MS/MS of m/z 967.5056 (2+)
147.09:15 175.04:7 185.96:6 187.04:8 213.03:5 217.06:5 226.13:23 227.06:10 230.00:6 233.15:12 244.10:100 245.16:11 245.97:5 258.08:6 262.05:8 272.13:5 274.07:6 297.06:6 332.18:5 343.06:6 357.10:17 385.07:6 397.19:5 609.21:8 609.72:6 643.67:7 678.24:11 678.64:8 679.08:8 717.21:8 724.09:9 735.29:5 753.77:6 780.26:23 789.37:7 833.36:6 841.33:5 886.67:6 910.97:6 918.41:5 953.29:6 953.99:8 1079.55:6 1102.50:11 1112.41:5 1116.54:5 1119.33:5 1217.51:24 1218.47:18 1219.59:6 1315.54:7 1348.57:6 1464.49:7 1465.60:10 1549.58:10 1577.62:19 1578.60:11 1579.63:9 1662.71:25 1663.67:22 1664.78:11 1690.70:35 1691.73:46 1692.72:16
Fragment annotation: y1 = 147.09, y2 = 244.10, y3 = 357.10, y6 = 717.21, b8 = 918.41, b10 = 1102.50, b11 = 1217.51, b11²⁺ = 609.21, b13 = 1464.49, b14 = 1577.62, b15 = 1690.70, y2-H2O = 226.13, a2 = 233.15, a7 = 789.37, a14 = 1549.58, a15 = 1662.71, y14²⁺ or b14-H2O²⁺ = 780.26, b11+i = 1218.47, b14+i = 1578.60
Best match: FLDGDRLTLADC[Carbamidomethyl]SLLPK (confidence 99%)
Mods: carbamidomethylation on C12 | Elemental formula: C85H140N22O27S | Theoretical neutral mass: 1932.9979 Da | Precursor error: -0.6 ppm | Matched intensity: 51% | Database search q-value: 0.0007 | Protein match: Chloride intracellular channel protein 3 (CLIC3, O95833) | Species: Homo sapiens | Residues whose order the peaks leave open: F1-T8, L9-A10, C12-S13

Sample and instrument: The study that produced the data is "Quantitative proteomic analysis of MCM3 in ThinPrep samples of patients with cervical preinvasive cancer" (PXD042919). Sample organism: Homo sapiens. Sample details: material: cervical cytology cells (ThinPrep liquid-based sample); method: Orbitrap Fusion Lumos, DDA. For digestion, trypsin was used. Low-resolution MS/MS; allow 0.5 m/z on fragment masses.